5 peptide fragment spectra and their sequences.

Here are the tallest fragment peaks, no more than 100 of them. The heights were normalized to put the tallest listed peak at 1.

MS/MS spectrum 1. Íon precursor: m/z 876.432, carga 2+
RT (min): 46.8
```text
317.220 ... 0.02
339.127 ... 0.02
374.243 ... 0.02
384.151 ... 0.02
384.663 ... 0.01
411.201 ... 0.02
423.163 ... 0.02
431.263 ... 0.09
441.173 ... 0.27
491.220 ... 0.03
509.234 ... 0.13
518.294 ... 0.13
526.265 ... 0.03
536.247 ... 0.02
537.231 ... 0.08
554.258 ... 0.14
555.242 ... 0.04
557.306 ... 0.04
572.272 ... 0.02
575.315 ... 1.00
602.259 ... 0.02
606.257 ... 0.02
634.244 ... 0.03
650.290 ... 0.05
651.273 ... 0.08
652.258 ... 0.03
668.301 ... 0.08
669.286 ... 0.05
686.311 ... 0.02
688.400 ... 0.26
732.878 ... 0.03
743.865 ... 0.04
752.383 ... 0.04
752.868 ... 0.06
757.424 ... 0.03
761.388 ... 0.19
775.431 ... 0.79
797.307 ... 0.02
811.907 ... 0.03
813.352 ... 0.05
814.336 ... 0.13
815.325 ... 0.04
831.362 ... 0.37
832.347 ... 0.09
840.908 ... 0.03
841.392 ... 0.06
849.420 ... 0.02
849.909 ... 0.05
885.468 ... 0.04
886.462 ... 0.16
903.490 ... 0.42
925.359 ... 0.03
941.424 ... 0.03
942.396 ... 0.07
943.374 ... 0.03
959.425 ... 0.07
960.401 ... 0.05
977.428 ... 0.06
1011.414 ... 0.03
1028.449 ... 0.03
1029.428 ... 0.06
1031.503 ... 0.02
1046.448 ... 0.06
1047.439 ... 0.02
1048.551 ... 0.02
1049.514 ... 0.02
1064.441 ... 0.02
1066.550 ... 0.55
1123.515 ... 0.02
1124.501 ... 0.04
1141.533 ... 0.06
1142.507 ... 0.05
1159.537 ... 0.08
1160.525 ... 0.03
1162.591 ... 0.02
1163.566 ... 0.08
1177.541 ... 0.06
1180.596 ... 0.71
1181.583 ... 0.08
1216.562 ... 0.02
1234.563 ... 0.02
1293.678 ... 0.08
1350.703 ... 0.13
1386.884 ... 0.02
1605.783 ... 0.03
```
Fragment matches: 317.220 y3 +GIK | 374.243 y4 +G | 431.263 y5 +G | 518.294 y6 +S | 575.315 y7 +G | 688.400 y8 +I | 775.431 y9 +S | 903.490 y10 +Q | 1066.550 y11 +Y | 1180.596 y12 +N | 1293.678 y13 +L | 1350.703 y14 +G | 732.878 y15++ +N | 761.388 y16++ +G | 811.907 y17++ +T | 572.272 b6 | 686.311 b7 +N | 977.428 b9 +YQ | 1177.541 b11 +SI | 1234.563 b12 +G | 557.306 y7-H2O | 757.424 y9-H2O | 885.468 y10-H2O | 886.462 y10-NH3 | 1048.551 y11-H2O | 1049.514 y11-NH3 | 1162.591 y12-H2O | 1163.566 y12-NH3 | 752.383 y16-H2O++ | 752.868 y16-NH3++ | 1605.783 y17-NH3 | 384.151 b4-H2O | 441.173 b5-H2O | 554.258 b6-H2O | 555.242 b6-NH3 | 668.301 b7-H2O | 669.286 b7-NH3 | 831.362 b8-H2O | 832.347 b8-NH3 | 959.425 b9-H2O | 960.401 b9-NH3 | 1046.448 b10-H2O | 1047.439 b10-NH3 | 1159.537 b11-H2O | 1160.525 b11-NH3 | 1216.562 b12-H2O
Sequence: ETGNGLNYQSIGSGGGIK (prob. 99%)
Matched intensity: 80%
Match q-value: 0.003
Neutral mass: 1750.849 Da
Order taken from the database: G16-K18

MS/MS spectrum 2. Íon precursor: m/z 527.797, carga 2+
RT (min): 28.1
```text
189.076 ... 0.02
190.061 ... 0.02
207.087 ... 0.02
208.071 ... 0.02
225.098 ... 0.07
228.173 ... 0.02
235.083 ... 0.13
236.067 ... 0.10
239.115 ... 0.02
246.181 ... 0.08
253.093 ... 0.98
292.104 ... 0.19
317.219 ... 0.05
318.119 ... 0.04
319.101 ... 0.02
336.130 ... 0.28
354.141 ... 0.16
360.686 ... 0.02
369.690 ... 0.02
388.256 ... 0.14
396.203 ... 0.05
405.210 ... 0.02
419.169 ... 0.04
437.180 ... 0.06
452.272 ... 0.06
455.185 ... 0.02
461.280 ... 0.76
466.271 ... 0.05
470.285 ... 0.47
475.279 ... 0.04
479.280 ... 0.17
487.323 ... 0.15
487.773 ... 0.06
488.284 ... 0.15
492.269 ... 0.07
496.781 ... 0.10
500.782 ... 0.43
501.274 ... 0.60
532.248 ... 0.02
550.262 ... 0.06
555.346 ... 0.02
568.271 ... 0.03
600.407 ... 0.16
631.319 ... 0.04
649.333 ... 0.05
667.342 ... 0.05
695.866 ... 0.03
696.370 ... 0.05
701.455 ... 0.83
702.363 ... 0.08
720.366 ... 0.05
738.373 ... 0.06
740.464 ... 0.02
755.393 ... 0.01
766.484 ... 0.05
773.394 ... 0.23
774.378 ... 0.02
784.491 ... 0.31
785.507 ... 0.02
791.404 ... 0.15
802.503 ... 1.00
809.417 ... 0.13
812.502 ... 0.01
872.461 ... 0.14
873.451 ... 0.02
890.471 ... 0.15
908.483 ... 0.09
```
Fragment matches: 246.181 y2 +VK | 317.219 y3 +A | 388.256 y4 +A | 487.323 y5 +V | 600.407 y6 +L | 701.455 y7 +T | 802.503 y8 +T | 470.285 y9++ +H | 253.093 b2 +DH | 354.141 b3 +T | 455.185 b4 +T | 568.271 b5 +L | 667.342 b6 +V | 738.373 b7 +A | 369.690 b7++ | 809.417 b8 +A | 405.210 b8++ | 908.483 b9 +V | 228.173 y2-H2O | 784.491 y8-H2O | 461.280 y9-H2O++ | 235.083 b2-H2O | 336.130 b3-H2O | 437.180 b4-H2O | 550.262 b5-H2O | 649.333 b6-H2O | 720.366 b7-H2O | 360.686 b7-H2O++ | 791.404 b8-H2O | 396.203 b8-H2O++ | 890.471 b9-H2O | 225.098 a2 | 239.115 internal-HT
Sequence: DHTTLVAAVK (prob. 99%)
Matched intensity: 69%
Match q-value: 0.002
Neutral mass: 1053.579 Da
Order taken from the database: none

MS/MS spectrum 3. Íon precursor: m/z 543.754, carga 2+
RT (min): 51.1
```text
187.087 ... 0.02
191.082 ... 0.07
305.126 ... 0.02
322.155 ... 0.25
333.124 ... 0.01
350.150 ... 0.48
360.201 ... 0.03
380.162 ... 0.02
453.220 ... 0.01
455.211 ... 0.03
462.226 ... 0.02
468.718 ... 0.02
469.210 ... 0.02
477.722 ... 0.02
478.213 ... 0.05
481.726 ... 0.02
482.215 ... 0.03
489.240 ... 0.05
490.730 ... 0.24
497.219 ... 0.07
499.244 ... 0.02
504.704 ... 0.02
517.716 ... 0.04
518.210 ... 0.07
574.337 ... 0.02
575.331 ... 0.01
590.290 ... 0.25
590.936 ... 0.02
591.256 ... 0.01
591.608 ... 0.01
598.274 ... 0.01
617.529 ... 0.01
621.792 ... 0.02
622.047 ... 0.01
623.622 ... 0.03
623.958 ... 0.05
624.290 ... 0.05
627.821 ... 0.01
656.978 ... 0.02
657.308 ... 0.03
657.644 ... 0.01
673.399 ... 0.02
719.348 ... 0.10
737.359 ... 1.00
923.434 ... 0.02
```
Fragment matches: 360.201 y3 +NAR | 489.240 y4 +E | 590.290 y5 +T | 737.359 y6 +F | 923.434 y7 +W | 462.226 y7++ | 350.150 b2 +YW | 497.219 b3 +F | 598.274 b4 +T | 719.348 y6-H2O | 453.220 y7-H2O++ | 322.155 a2
Sequence: YWFTENAR (prob. 90%)
Matched intensity: 69%
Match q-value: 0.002
Neutral mass: 1085.493 Da
Order taken from the database: N6-R8

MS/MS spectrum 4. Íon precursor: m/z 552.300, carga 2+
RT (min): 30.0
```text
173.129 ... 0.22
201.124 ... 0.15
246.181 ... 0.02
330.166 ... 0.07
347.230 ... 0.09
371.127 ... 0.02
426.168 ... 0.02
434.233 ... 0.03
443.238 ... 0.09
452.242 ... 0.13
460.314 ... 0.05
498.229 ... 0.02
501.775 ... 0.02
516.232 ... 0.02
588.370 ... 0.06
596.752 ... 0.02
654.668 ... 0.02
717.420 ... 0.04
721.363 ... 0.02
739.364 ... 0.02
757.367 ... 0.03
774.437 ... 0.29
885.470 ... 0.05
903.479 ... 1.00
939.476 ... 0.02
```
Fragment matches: 246.181 y2 +VK | 347.230 y3 +T | 460.314 y4 +L | 588.370 y5 +Q | 717.420 y6 +E | 774.437 y7 +G | 903.479 y8 +E | 452.242 y8++ | 501.775 y9++ +V | 201.124 b2 +TV | 330.166 b3 +E | 516.232 b5 +GE | 757.367 b7 +QL | 885.470 y8-H2O | 443.238 y8-H2O++ | 739.364 b7-H2O | 939.476 b9-H2O | 173.129 a2
Sequence: TVEGEQLTVK (prob. 99%)
Matched intensity: 94%
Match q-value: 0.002
Neutral mass: 1102.585 Da
Order taken from the database: V9-K10

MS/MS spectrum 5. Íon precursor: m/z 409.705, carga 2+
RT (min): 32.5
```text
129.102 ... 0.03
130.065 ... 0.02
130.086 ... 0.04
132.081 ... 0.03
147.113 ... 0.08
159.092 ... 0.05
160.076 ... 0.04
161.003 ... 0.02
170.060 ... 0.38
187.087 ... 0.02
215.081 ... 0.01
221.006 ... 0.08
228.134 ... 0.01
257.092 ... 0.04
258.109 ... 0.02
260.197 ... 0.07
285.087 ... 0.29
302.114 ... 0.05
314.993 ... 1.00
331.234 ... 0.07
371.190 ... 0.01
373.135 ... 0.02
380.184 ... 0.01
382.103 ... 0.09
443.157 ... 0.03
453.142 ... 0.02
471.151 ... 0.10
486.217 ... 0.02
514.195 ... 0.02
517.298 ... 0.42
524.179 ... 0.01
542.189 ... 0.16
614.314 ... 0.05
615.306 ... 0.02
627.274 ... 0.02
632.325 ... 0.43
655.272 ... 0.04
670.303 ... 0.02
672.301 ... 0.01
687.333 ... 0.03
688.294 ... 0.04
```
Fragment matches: 147.113 y1 +K | 260.197 y2 +I | 331.234 y3 +A | 517.298 y5 +DA | 632.325 y6 +D | 302.114 b2 +WD | 672.301 b6 | 129.102 y1-H2O | 130.086 y1-NH3 | 614.314 y6-H2O | 258.109 internal-DAA | 373.135 internal-DDAA | 159.092 imm W
Sequence: WDDAAIK (prob. 90%)
Matched intensity: 34%
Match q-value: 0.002
Neutral mass: 817.395 Da
Order taken from the database: D3-A4

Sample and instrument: Protease used: trypsin. The fragmentation method was CID, and the measurements were made on Orbitrap Fusion Lumos.